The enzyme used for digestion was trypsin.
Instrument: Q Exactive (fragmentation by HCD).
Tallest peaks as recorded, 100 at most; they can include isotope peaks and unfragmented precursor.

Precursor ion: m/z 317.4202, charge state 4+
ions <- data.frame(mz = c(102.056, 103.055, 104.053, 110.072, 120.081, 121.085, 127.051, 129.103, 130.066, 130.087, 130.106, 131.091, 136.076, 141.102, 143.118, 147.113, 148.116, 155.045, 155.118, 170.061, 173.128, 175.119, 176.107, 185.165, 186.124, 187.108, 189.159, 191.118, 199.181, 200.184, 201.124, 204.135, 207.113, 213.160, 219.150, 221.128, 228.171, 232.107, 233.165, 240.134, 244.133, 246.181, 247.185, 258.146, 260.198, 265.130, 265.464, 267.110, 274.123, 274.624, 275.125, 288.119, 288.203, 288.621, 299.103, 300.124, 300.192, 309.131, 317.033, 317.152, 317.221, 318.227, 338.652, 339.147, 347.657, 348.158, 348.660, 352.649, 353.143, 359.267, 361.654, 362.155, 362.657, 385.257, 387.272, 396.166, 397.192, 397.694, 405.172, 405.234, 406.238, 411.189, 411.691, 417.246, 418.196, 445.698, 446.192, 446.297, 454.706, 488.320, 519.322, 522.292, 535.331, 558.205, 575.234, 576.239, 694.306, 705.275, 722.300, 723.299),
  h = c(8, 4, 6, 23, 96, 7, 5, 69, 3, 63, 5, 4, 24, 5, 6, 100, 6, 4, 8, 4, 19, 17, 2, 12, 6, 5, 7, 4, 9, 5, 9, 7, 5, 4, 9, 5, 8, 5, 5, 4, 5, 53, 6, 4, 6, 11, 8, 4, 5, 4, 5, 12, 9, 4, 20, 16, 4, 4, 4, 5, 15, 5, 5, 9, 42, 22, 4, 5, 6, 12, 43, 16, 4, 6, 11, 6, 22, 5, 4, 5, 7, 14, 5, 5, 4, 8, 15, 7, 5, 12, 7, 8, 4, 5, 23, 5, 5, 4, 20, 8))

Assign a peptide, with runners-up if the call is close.
  GNHHEFVSLVK	0.99

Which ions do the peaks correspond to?
102.056 imm E
110.072 imm H
120.081 imm F
121.085 imm F isotope
129.103 y(1)-H2O
130.087 y(1)-NH3
130.106 y(1)-H2O isotope
131.091 y(1)-NH3 isotope
147.113 y(1)
148.116 y(1) isotope
155.045 b(2)-NH3
173.128 SL-CO internal
185.165 LV-CO internal
187.108 VS internal
201.124 SL internal
213.160 LV internal
228.171 y(2)-H2O
246.181 y(2)
247.185 y(2) isotope
267.110 HE internal
275.125 HH internal
288.119 b(5)^2
288.621 b(5)^2 isotope
300.192 VSL internal
309.131 b(3)
352.649 b(6)-H2O^2
353.143 b(6)-NH3^2
359.267 y(3)
361.654 b(6)^2
362.155 b(6)^2 isotope
362.657 b(6)^2 2nd isotope
411.189 b(7)^2
411.691 b(7)^2 isotope
418.196 a(4)
445.698 b(8)-H2O^2
446.192 b(4)
446.297 y(4)
454.706 b(8)^2
558.205 b(5)-NH3
575.234 b(5)
576.239 b(5) isotope
694.306 a(6)
705.275 b(6)-NH3
722.300 b(6)
723.299 b(6) isotope

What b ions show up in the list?
b3, b4, b5, b6, b7 and b8.

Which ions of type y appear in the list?
y1, y2, y3 and y4.

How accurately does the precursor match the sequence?
The m/z should be 317.4202 in theory, so the error is 0.0 ppm.

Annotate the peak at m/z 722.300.
Peak m/z 722.300 -> b(6): the first 6 residues (GNHHEF), charge 1+.